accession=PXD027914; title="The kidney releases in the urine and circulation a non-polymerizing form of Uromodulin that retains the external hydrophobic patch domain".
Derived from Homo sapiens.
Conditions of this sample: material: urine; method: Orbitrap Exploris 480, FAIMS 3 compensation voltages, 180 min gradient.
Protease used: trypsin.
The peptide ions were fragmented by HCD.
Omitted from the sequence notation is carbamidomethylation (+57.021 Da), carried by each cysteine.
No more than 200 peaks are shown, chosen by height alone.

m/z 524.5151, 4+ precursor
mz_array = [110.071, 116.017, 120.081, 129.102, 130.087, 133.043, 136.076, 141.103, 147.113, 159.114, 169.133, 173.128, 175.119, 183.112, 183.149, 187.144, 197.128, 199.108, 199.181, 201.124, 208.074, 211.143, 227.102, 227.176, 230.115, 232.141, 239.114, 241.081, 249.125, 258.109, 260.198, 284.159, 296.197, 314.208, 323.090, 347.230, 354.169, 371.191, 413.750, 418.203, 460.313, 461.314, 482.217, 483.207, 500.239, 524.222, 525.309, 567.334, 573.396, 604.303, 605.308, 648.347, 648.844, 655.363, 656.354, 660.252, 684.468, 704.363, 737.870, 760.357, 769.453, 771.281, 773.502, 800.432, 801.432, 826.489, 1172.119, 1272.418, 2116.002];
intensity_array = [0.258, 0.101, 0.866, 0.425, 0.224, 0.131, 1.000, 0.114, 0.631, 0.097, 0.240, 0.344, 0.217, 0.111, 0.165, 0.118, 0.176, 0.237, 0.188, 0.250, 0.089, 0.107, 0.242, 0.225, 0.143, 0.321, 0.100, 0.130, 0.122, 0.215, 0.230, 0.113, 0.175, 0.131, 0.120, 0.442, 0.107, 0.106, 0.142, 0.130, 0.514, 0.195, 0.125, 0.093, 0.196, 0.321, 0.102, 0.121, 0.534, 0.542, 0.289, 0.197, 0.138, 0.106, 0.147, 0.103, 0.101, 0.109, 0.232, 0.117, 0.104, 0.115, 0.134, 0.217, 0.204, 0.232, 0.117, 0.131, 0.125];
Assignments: 147.11 (y1), 260.20 (y2), 347.23 (y3), 460.31 (y4), 573.40 (y5), 773.50 (y7), 258.11 (b2), 371.19 (b3), 500.24 (b4), 129.10 (y1-H2O), 130.09 (y1-NH3), 241.08 (b2-NH3), 354.17 (b3-NH3), 482.22 (b4-H2O), 483.21 (b4-NH3), 230.12 (a2), 296.20 (internal SLL-H2O), 314.21 (internal SLL), 133.04 (imm. C(cam)), 136.08 (imm. Y), 461.31 (y4 isotope)
First choice: QEIECQNQEYSLLLSIK, secure
PTMs: only the fixed ones
Formula: C90H147N23O32S
Theoretical neutral mass: 2094.0303 Da
Error: +0.5 ppm
Explained intensity: 39%
Cleavages seen: 9 of 16
From protein: Keratin, type I cytoskeletal 9 (KRT9, P35527)
Protein positions: 428-444
Species: Homo sapiens
Residues the ladder does not order: Q1-E2, C5-Y10, S11-L12